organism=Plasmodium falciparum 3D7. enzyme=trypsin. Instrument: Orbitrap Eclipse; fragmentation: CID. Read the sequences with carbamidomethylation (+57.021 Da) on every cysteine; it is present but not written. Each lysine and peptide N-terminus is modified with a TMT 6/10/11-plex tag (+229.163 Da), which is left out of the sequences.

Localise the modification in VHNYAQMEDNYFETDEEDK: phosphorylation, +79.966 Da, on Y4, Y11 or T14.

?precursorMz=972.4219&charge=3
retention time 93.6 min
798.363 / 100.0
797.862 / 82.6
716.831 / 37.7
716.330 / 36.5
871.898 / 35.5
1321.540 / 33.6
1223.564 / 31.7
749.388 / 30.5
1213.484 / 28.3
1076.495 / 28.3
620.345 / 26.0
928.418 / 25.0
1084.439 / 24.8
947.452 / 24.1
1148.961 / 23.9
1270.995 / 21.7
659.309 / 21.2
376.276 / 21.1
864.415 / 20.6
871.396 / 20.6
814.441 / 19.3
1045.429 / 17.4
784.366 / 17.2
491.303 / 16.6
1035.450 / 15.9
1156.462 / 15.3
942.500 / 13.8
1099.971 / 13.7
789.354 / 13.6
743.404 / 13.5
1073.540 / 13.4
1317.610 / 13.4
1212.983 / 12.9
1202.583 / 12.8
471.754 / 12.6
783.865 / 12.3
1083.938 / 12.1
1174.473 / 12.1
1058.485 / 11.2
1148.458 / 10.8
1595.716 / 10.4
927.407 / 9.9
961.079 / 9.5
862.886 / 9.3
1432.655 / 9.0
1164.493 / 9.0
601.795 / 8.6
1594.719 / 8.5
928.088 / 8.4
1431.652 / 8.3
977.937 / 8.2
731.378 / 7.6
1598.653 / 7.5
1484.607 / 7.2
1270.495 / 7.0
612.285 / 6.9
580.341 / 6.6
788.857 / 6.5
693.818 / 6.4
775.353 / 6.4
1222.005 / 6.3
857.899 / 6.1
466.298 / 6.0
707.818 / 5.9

The modification is assigned to T14: VHNYAQMEDNYFET[Phospho]DEEDK. T14, not Y11, is consistent with b11^2 at 797.862, b12^2 at 871.396 and y8 at 1321.540. Supporting ion data: b10^2 at 716.330, b11^2 at 797.862 and y8 at 1321.540. Fit: T14, not Y4.

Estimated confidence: 99%
Fragment ions: y1 376.28, b2 466.30, b6^2 471.75, y2 491.30, b3 580.34, b8^2 601.80, y8-H3PO4^2 612.29, y3 620.35, b9^2 659.31, y9-H3PO4^2 693.82, b10-NH3^2 707.82, b10^2 716.33, b10^2 13C 716.83, y4-H2O 731.38, b4 743.40, y4 749.39, b11-H2O^2 788.86, b11-NH3^2 789.35, b11^2 797.86, b11^2 13C 798.36, b5 814.44, b12-NH3^2 862.89, y5 864.42, b12^2 871.40, b12^2 13C 871.90, b13-NH3^2 927.41, b6 942.50, y6-H3PO4 947.45, y6 1045.43, b7 1073.54, y7-H3PO4 1076.50, b15^2 1083.94, b15^2 13C 1084.44, b16^2 1148.46, b16^2 13C 1148.96, y7-H2O 1156.46, y7 1174.47, b8 1202.58, b17^2 1212.98, b17^2 13C 1213.48, y8-H3PO4 1223.56, b18^2 1270.50, b9 1317.61, y8 1321.54, b10 1431.65, b10 13C 1432.66, y9 1484.61, b11 1594.72, b11 13C 1595.72, y10 1598.65